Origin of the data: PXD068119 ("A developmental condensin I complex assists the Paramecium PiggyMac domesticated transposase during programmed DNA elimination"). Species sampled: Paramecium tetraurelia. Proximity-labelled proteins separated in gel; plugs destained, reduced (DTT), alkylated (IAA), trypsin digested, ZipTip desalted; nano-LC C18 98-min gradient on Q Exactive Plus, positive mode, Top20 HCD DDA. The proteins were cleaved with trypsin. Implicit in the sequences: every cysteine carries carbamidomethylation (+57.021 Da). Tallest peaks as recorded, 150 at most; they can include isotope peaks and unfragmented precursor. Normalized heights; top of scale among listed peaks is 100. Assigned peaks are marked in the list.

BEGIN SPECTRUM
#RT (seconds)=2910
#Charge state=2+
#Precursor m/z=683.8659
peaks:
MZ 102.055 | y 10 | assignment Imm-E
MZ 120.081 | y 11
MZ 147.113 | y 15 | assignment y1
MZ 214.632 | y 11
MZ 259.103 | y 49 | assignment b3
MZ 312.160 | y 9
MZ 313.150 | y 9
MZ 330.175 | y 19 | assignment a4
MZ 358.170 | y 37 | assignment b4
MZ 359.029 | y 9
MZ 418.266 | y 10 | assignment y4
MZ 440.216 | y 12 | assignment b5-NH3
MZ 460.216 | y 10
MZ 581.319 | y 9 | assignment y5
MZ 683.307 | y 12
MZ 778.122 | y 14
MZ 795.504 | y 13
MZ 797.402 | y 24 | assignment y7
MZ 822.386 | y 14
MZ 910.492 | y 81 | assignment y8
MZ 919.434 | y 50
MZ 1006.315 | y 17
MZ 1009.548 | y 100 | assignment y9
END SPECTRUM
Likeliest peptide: GSNVVLSEYSIAK
Conf.: 99%
Monoisotopic mass: 1365.7140 Da | Error: +2.4 ppm | Explained intensity: 67% | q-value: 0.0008 | Observed mass: 1365.717 Da